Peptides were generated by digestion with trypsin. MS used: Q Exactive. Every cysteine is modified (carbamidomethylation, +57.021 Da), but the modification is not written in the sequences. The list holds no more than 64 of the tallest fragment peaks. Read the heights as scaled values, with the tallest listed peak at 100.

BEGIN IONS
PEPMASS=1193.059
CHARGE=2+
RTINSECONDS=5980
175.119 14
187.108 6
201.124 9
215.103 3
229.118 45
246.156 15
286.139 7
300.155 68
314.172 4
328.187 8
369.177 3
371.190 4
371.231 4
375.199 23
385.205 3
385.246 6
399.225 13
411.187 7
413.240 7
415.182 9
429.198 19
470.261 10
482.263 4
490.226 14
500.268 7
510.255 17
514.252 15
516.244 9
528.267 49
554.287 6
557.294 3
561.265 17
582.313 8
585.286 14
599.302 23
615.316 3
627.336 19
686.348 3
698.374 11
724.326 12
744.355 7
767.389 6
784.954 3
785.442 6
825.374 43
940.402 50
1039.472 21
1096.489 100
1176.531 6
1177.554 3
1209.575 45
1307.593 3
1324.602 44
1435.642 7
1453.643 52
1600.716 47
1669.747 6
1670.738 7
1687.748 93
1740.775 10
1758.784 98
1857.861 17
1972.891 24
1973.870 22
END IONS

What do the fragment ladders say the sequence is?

A precursor at m/z 1193.059 with charge 2+ means a neutral mass of 2384.103 Da.

The y ladder begins at 19.018 (water plus a proton) and is read from the C-terminus:
y1 175.119: +156.101 = R
y2 246.156: +71.037 = A
y3 375.199: +129.043 = E
y4 490.226: +115.027 = D
y5 561.265: +71.039 = A
y6 724.326: +163.061 = Y
y7 825.374: +101.048 = T
y8 940.402: +115.028 = D
y9 1039.472: +99.070 = V
y10 1096.489: +57.017 = G
y11 1209.575: +113.086 = L/I
y12 1324.602: +115.027 = D
y13 1453.643: +129.041 = E
y14 1600.716: +147.073 = F
y15 1687.748: +87.032 = S
y16 1758.784: +71.036 = A
y17 1857.861: +99.077 = V
y18 1972.891: +115.030 = D
From the last y ion to the whole peptide (MH+): 412.22 = a gap of unknown composition

Stepping through the b ions from the N-terminus, beginning from a proton (1.007):
b2 229.118: +228.111 = maybe D + L/I, or E + V, or M + P; order not shown
b3 300.155: +71.037 = A
b4 413.240: +113.085 = L/I
b5 528.267: +115.027 = D
b6 627.336: +99.069 = V
b7 698.374: +71.038 = A

These singly charged ions give only part of the sequence: [228.111 Da]ALDVASFEDLGVDTYADEAR. L = Leu or Ile.

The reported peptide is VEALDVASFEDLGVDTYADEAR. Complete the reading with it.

VE weighs 228.111, for the gap of 228.111.
The whole peptide comes to 2384.102 Da, against 2384.103 measured.

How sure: high, 99%
What each peak is: 175.119: y1; 246.156: y2; 375.199: y3; 490.226: y4; 561.265: y5; 724.326: y6; 825.374: y7; 940.402: y8; 1039.472: y9; 1096.489: y10; 1209.575: y11; 1324.602: y12; 1453.643: y13; 1600.716: y14; 1687.748: y15; 1758.784: y16; 1857.861: y17; 1972.891: y18; 229.118: b2; 300.155: b3; 413.240: b4; 528.267: b5; 627.336: b6; 698.374: b7; 1435.642: y13-H2O; 1669.747: y15-H2O; 1740.775: y16-H2O; 510.255: b5-H2O; 767.389: b8-H2O; 201.124: a2; 385.246: a4; 500.268: a5; 187.108: int DV-CO; 215.103: int DV; 286.139: int DVA; 314.172: int EAL; 328.187: int LDV; 399.225: int ALDV; 415.182: int EDLG; 429.198: int EALD; 1670.738: y15-H2O iso1